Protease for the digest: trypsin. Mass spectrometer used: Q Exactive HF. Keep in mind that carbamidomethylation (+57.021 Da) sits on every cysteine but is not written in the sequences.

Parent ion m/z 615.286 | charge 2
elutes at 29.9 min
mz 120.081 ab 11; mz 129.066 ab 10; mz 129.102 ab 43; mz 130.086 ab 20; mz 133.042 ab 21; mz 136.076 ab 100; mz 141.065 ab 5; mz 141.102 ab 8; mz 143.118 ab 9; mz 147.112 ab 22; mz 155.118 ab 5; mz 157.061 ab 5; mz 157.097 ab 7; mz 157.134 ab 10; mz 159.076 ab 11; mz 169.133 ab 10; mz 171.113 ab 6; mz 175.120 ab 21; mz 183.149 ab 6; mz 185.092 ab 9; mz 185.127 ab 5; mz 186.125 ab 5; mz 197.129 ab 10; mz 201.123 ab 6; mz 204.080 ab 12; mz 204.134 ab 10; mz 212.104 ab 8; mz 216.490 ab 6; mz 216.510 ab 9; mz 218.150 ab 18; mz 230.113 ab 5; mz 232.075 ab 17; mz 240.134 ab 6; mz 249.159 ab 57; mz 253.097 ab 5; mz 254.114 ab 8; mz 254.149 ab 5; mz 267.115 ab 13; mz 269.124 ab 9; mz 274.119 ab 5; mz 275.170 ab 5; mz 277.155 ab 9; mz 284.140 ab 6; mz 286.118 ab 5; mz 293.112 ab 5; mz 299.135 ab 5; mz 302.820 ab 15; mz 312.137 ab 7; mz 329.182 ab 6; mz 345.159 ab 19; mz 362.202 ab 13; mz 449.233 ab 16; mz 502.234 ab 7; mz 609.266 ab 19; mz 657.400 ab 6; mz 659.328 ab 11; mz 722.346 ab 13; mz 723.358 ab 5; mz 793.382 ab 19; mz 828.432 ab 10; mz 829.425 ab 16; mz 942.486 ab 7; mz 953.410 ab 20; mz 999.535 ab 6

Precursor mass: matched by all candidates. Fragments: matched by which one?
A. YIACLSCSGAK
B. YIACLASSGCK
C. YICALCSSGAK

Candidate C. Matched fragment ions of the b and y series: 8 for A, 5 for B and 10 for C.

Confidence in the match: 99%
Fragment ions: 129.066 [int GA] | 129.102 [y1-18] | 130.086 [y1-17] | 133.042 [imm. C(cam)] | 136.076 [imm. Y] | 147.112 [y1] | 157.134 [int AL-28] | 185.127 [int AL] | 201.123 [y2-17] | 204.080 [int CA-28] | 218.150 [y2] | 232.075 [int CA] | 249.159 [a2] | 274.119 [int IC] | 275.170 [y3] | 277.155 [b2] | 345.159 [int ICA] | 362.202 [y4] | 449.233 [y5] | 609.266 [y6] | 722.346 [y7] | 793.382 [y8] | 953.410 [y9]